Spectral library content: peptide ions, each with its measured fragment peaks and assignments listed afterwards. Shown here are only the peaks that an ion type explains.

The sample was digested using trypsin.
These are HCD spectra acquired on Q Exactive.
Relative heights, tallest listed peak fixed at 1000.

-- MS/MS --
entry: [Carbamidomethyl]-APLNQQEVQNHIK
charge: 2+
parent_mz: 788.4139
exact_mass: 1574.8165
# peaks
147.112 (106) = y1, 198.123 (145) = a2,
226.117 (152) = b2, 260.196 (104) = y2,
325.186 (109) = int PLN, 397.255 (100) = y3,
453.244 (173) = b4, 511.299 (130) = y4,
581.301 (192) = b5, 619.317 (121) = y10++,
639.357 (147) = y5, 658.818 (191) = b11++,
715.365 (130) = b12++, 715.870 (306) = y12-NH3++,
724.384 (1000) = y12++, 738.423 (168) = y6,
779.901 (329) = prec-NH3++, 838.402 (114) = b7,
867.465 (163) = y7, 937.471 (105) = b8,
978.499 (105) = y8-NH3, 995.524 (208) = y8,
1123.581 (127) = y9, 1237.623 (263) = y10,
1350.708 (169) = y11
Confidence: 90%